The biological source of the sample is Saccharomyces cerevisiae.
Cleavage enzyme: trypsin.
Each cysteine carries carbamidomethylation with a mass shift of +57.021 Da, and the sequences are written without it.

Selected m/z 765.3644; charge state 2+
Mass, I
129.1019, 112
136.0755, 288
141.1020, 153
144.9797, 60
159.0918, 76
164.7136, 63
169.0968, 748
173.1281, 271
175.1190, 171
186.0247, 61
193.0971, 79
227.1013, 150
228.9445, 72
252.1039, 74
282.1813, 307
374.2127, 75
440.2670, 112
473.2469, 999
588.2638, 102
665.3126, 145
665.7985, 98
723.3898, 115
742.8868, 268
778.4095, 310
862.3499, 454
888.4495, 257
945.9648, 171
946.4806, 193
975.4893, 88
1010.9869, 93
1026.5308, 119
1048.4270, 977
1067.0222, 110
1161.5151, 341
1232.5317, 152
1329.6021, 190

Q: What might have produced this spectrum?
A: SIPAIWNCDPNSR (prob. 0.99)

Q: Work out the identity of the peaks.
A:
- 175.1190: y1
- 473.2469: y4
- 588.2638: y5
- 862.3499: y7
- 1048.4270: y8
- 1161.5151: y9
- 1232.5317: y10
- 1329.6021: y11
- 665.3126: y11²⁺
- 173.1281: a2
- 141.1020: internal-PA-CO
- 169.0968: internal-PA
- 282.1813: internal-IPA
- 159.0918: Imm-W

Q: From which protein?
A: Ribosomal lysine N-methyltransferase 2 (RKM2, Q03942), residues 163 to 175.

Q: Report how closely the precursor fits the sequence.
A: Calculation gives m/z 765.3619, hence an error of +3.3 ppm.

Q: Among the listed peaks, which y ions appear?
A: y1, y4, y5, y7, y8, y9, y10 and y11.

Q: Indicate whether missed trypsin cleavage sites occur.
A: None.